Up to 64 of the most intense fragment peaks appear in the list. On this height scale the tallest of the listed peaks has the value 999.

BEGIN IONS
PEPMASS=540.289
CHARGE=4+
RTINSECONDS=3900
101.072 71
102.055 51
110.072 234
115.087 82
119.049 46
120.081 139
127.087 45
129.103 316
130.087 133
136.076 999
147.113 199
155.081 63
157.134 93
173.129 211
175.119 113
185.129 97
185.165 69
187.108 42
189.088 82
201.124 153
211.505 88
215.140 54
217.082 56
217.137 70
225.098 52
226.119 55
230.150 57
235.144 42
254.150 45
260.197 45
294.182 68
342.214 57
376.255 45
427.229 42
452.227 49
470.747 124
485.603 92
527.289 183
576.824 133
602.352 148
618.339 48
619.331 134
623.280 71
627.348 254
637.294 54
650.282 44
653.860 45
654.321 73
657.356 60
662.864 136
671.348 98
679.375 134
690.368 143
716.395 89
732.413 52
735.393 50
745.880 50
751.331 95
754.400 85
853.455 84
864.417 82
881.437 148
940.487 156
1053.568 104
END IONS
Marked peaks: y_1 147.113; y_3 376.255; y_5 602.352; y_6 716.395; y_7 853.455; y_7^2+ 427.229; y_8 940.487; y_8^2+ 470.747; y_9 1053.568; y_9^2+ 527.289; y_10^2+ 576.824; y_11^2+ 627.348; y_12^2+ 662.864; b_2 185.129; b_7 671.348; y_1-H2O 129.103; y_1-NH3 130.087; y_11-H2O^2+ 618.339; y_12-H2O^2+ 653.860; y_13-H2O^2+ 735.393; b_7-NH3 654.321; a_2 157.134; internal TV-CO 173.129; internal TV 201.124; internal SH 225.098; internal TK 230.150; internal ISHN 452.227; E immonium 102.055; H immonium 110.072; Y immonium 136.076
Peptide matches:
* LARASGN[Deamidated]YATVISHNPETKK	99%
Chemical formula: C93H152N28O31
Theoretical neutral mass: 2157.1178 Da
Explained intensity: 63%
Cleavages seen: 12 of 19
Organism: Homo sapiens
Stretches of unproven order: L1-A2, R3-N7, P16-E17, T18-K19

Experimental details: This sample is of Homo sapiens origin. Sample details: material: stimulated saliva; extract: LysC and trypsin digest; method: nano-LC C18 reversed phase, Q Exactive HF, top12 DDA HCD. Digest: trypsin. The method of fragmentation was HCD.